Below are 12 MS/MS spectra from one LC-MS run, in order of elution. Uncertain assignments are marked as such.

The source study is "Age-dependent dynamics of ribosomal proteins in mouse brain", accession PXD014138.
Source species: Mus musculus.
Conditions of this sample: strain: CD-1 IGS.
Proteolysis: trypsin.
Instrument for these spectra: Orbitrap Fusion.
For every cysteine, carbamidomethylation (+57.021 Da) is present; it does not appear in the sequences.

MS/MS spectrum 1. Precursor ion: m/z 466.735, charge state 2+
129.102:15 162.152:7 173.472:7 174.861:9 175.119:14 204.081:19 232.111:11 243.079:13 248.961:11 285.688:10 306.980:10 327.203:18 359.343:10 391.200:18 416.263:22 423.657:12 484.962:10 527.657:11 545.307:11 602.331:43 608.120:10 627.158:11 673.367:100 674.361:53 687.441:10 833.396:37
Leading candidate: VCAGEGLAR, 99%
Fragment annotation:
175.119: y1+
232.111: a2+
416.263: y4+
545.307: y5+
602.331: y6+
673.367: y7+
833.396: y8+

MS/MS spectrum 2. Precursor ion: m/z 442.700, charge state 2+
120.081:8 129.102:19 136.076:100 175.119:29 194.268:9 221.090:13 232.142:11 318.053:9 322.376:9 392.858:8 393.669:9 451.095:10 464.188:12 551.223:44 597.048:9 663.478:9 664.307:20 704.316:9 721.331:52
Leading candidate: YGLSCER, 99%
Fragment annotation:
136.076: imm Y
175.119: y1+
221.090: b2+
464.188: y3+
551.223: y4+
664.307: y5+
704.316: y6-NH3+
721.331: y6+

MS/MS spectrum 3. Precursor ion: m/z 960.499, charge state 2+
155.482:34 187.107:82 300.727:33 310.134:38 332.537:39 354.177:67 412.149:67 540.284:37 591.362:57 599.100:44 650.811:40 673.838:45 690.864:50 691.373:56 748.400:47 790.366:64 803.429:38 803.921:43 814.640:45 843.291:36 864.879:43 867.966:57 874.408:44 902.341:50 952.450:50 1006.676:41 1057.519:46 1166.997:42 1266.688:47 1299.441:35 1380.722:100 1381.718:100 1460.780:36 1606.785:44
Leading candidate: IGLLGHPPHMNVNPQQPA, 90%
Fragment annotation:
187.107: y2+
354.177: int PQQ
540.284: y5+
591.362: b6+
690.864: b13++
803.429: b15++
1266.688: b12+
1380.722: b13+
1381.718: b13+ iso1

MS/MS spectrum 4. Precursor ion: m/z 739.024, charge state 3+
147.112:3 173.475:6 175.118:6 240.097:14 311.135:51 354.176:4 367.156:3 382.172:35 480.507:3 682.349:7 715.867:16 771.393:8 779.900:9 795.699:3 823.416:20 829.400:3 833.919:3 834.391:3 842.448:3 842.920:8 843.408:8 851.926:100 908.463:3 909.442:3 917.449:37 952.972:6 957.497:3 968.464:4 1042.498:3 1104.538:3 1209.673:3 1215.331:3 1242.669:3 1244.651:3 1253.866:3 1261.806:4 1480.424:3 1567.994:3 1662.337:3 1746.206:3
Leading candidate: [Gln->pyro-Glu]-QQAAMGSQGNLSAEVEQATRR, 90%
Fragment annotation:
175.118: y1+
240.097: b2+
311.135: b3+
354.176: a4+
382.172: b4+
715.867: y13++
771.393: y14-NH3++
779.900: y14++
823.416: y15++
842.448: y7-NH3+
842.920: y16-H2O++
843.408: y16-NH3++
851.926: y16++
917.449: y17++
952.972: y18++

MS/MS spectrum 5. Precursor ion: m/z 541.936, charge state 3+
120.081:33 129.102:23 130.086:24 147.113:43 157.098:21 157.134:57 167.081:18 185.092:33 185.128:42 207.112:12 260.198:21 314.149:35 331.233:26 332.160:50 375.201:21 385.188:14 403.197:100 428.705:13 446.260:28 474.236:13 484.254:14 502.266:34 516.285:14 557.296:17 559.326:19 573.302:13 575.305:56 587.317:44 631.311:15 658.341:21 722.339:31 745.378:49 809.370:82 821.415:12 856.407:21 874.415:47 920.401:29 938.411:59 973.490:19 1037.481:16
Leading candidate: IAPSFAVESM[Oxidation]EDALK, 99%
Fragment annotation:
120.081: imm F
129.102: y1-H2O+
130.086: y1-NH3+
147.113: y1+
157.098: int PS-CO
157.134: a2+
167.081: int PS-H2O
185.092: int PS
185.128: b2+
260.198: y2+
314.149: int PSF-H2O
331.233: y3+
332.160: int PSF
403.197: int APSF
446.260: y4+
502.266: int PSFAV
516.285: b5+
557.296: y5-H2O+
559.326: a6+
575.305: y5+
587.317: b6+
631.311: int PSFAVE
658.341: y6-CH4SO+
722.339: y6+
809.370: y7+
874.415: y8-CH4SO+
920.401: y8-H2O+
938.411: y8+
1037.481: y9+

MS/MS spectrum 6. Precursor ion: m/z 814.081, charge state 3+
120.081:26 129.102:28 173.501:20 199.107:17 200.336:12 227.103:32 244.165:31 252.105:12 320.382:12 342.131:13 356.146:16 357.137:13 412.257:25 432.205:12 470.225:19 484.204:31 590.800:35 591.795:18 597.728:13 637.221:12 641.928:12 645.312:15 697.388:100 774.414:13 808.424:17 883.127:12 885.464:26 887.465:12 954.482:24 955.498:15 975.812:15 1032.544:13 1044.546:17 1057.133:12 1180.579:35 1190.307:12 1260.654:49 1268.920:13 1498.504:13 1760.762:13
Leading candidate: TDGTLKPTAFLDPEEQPSTPAPK, 90%
Fragment annotation:
120.081: imm F
129.102: y1-H2O+
199.107: int PT
227.103: int PE
244.165: y2+
342.131: int DPE
356.146: int PEE
357.137: b4-H2O+
412.257: y4+
470.225: b5-H2O+
484.204: int PEEQ
590.800: y11++
697.388: y7+
808.424: y8-NH3+
885.464: b9+
954.482: y9+
1032.544: b10+
1180.579: y11+
1260.654: b12+

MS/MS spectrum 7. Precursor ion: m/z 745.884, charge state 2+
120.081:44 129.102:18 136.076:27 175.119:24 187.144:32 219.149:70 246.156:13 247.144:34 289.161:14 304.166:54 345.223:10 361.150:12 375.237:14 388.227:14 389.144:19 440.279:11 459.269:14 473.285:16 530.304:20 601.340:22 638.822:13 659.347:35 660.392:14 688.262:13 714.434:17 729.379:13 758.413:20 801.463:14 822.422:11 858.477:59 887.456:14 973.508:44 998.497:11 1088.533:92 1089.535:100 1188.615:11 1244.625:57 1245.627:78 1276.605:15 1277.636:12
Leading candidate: VFGVDDGSLQQVAR, 99%
Fragment annotation:
120.081: imm F
175.119: y1+
219.149: a2+
246.156: y2+
247.144: b2+
304.166: b3+
345.223: y3+
473.285: y4+
601.340: y5+
714.434: y6+
801.463: y7+
858.477: y8+
973.508: y9+
1088.533: y10+
1089.535: y10+ iso1
1244.625: y12+
1245.627: b12+

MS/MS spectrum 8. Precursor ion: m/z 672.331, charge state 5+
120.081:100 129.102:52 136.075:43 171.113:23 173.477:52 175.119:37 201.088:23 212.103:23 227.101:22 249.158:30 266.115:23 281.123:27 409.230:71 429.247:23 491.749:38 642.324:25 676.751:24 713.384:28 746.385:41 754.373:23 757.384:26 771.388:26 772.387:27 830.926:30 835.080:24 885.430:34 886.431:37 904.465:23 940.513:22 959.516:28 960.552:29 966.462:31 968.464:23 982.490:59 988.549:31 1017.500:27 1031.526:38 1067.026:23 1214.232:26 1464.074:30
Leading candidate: NTQFVLCHYVVSRDPSVFPEPNSFQPHR, 60% / anything else, 40%
Fragment annotation:
120.081: imm F
136.075: imm Y
175.119: y1+
409.230: y3+
491.749: y8++
771.388: y6+
885.430: y7+
886.431: y7+ iso1
982.490: y8+

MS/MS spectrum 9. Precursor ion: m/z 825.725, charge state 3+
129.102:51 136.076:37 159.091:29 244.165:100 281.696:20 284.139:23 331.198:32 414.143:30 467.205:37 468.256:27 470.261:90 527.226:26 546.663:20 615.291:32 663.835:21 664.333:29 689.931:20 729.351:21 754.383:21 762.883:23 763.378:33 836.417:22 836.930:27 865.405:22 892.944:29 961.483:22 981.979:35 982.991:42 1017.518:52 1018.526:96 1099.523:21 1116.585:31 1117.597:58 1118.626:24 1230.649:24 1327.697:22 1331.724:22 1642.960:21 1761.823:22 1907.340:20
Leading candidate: GDGPWYQFPTPEKEFIDHSPK, 90%
Fragment annotation:
129.102: y1-H2O+
136.076: imm Y
159.091: imm W
244.165: y2+
331.198: y3+
468.256: y4+
663.835: y11++
664.333: y11++ iso1
762.883: y13++
763.378: y13++ iso1
836.417: y14++
981.979: y16++

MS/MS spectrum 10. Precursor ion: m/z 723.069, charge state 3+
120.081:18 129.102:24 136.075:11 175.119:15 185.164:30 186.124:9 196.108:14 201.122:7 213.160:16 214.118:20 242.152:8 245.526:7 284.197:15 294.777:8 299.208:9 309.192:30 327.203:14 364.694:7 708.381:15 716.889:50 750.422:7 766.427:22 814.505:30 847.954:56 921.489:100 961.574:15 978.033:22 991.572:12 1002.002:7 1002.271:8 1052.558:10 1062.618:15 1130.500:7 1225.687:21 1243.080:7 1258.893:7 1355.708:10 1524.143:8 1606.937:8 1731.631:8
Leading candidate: VLALSVETEYTFPLTEKVK, 90%
Fragment annotation:
120.081: imm F
129.102: y1-H2O+
136.075: imm Y
185.164: a2+
213.160: b2+
284.197: b3+
814.505: y7+
961.574: y8+
978.033: y17++
1062.618: y9+
1225.687: y10+

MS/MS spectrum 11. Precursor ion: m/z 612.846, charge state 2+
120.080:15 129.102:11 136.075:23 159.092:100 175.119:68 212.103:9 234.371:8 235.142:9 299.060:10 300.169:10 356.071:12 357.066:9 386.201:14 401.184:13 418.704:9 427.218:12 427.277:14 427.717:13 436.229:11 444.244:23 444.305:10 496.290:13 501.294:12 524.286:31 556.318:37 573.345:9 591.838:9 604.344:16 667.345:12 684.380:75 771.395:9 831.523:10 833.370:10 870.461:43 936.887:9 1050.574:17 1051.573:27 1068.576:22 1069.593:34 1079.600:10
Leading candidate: [Gln->pyro-Glu]-QLLWQELRR, 99%
Fragment annotation:
159.092: imm W
175.119: y1+
300.169: int LW
427.277: y3-NH3+
444.244: y6++
444.305: y3+
496.290: a4+
524.286: b4+
556.318: y4-NH3+
573.345: y4+
684.380: y5-NH3+
870.461: y6-NH3+
1050.574: b8+

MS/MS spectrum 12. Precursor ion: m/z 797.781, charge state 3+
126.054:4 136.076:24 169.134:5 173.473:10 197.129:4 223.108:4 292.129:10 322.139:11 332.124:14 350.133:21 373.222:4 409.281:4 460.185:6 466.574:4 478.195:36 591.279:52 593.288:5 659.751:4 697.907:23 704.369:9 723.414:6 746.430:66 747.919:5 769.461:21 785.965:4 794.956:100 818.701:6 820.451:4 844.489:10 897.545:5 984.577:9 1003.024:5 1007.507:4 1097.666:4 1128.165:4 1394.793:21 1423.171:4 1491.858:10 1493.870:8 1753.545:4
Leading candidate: [Acetyl]-GSYQLLVPPPEALSKPLSVPTR, 99%
Fragment annotation:
136.076: imm Y
169.134: int VP-CO
197.129: int VP
292.129: int YQ
322.139: a3+
332.124: b3-H2O+
350.133: b3+
373.222: y3+
460.185: b4-H2O+
478.195: b4+
591.279: b5+
697.907: y13++
704.369: b6+
746.430: y14++
769.461: y7+
785.965: y15-H2O++
794.956: y15++
844.489: y16++
897.545: y8+
984.577: y9+
1097.666: y10+
1394.793: y13+
1491.858: y14+